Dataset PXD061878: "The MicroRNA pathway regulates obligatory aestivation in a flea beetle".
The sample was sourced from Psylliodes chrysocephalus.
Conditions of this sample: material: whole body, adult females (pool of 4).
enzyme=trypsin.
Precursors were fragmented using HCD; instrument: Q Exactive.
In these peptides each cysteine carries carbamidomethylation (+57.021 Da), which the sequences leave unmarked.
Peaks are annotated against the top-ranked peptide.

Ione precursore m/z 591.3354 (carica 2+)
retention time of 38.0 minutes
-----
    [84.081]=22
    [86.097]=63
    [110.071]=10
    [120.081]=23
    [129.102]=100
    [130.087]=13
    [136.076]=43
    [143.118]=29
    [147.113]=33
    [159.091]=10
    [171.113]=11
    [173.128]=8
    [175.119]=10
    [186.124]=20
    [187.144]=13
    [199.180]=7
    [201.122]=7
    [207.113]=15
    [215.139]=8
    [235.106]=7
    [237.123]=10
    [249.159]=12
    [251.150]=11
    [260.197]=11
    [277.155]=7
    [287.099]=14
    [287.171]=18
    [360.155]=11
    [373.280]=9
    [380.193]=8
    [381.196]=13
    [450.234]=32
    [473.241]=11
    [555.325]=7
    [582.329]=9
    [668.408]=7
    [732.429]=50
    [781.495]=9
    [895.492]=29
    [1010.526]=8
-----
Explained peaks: y1 (147.113), y2 (260.197), y3 (373.280), y6 (732.429), y7 (895.492), b3 (287.171), b4 (450.234), y1-H2O (129.102), y1-NH3 (130.087), prec-H2O²⁺ (582.329), internal-GK (186.124), internal-PFD (360.155), internal-PFDI (473.241), K-NH3 immonium (84.081), L/I immonium (86.097), F immonium (120.081), Y immonium (136.076)
Proposed sequence: TGKYPFDILK [90%]
Calculated monoisotopic mass: 1180.6492 Da
Precursor mass error: +5.9 ppm
Intensity explained: 67%
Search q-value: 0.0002
Organism: Psylliodes chrysocephalus